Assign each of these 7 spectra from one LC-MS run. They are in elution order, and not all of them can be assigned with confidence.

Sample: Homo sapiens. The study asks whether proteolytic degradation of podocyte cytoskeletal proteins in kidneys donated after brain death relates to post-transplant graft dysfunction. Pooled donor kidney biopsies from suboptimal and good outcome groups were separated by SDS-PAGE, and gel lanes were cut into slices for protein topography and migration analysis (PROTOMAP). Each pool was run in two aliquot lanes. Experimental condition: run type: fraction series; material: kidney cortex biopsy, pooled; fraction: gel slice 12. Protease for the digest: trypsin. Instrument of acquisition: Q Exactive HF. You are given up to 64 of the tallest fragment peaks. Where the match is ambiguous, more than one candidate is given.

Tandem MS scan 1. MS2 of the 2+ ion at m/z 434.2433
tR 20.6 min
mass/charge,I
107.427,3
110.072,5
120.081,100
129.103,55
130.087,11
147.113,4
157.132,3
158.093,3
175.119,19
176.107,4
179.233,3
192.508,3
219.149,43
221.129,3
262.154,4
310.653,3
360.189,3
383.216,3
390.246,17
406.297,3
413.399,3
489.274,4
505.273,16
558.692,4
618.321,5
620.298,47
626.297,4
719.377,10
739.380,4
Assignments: nothing assigned
ID: unidentified

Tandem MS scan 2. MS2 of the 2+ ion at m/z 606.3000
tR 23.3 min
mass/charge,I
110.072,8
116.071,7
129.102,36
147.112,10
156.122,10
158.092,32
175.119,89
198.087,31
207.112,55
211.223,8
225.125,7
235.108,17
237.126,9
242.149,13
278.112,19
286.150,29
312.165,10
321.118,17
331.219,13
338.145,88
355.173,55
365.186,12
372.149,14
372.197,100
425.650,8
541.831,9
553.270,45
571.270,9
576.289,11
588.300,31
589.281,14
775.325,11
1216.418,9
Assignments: nothing assigned
ID: no reliable match

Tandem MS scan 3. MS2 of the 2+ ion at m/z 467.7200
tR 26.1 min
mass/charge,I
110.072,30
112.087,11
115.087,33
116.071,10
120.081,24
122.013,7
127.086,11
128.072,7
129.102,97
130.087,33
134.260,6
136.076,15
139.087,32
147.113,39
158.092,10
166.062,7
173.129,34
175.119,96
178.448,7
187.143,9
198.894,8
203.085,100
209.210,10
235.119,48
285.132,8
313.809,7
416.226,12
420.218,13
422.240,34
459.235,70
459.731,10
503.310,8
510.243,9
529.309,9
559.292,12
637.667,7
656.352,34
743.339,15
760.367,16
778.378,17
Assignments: nothing assigned
ID: none found

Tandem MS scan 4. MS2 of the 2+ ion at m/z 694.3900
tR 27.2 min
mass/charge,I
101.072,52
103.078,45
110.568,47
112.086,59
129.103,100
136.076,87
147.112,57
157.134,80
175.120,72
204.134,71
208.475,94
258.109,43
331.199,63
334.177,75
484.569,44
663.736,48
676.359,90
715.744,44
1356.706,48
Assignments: nothing assigned
ID: no peptide assigned

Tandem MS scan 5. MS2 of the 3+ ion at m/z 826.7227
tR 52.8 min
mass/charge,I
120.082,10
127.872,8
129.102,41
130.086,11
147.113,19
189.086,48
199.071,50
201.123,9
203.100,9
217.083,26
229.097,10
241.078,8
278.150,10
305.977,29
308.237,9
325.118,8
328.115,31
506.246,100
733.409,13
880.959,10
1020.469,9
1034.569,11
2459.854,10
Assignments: 147.113 [y1], 278.150 [y2], 506.246 [y4], 733.409 [y6], 1034.569 [y9], 217.083 [b2], 129.102 [y1-H2O], 130.086 [y1-NH3], 199.071 [b2-H2O], 328.115 [b3-H2O], 189.086 [a2], 201.123 [internal-VT], 120.082 [imm F]
ID: DTEEEDFHVDQVTTVKVPMMK (0.90)
Modifications: none; Matched intensity: 78%; Cleavages seen: 6 of 20; Protein match: Alpha-1-antitrypsin (SERPINA1, P01009)

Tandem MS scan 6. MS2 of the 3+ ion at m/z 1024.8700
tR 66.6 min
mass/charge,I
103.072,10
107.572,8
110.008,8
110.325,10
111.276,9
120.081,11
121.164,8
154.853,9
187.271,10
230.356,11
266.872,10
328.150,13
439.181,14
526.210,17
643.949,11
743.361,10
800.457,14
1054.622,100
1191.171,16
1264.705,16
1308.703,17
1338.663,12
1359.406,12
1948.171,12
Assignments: nothing assigned
ID: unidentified

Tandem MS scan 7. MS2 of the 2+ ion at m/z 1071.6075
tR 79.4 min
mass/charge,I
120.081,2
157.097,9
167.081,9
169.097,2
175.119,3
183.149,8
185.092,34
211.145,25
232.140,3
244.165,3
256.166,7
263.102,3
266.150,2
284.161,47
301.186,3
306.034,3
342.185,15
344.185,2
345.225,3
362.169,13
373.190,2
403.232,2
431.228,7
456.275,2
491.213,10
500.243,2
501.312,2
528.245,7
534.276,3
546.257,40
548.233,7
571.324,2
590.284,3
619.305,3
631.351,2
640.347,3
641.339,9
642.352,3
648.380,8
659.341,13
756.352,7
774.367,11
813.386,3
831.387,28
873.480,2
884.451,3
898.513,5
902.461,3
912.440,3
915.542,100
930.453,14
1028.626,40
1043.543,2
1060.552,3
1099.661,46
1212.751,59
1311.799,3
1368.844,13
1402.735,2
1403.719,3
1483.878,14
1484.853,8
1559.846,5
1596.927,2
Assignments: nothing assigned
ID: not identified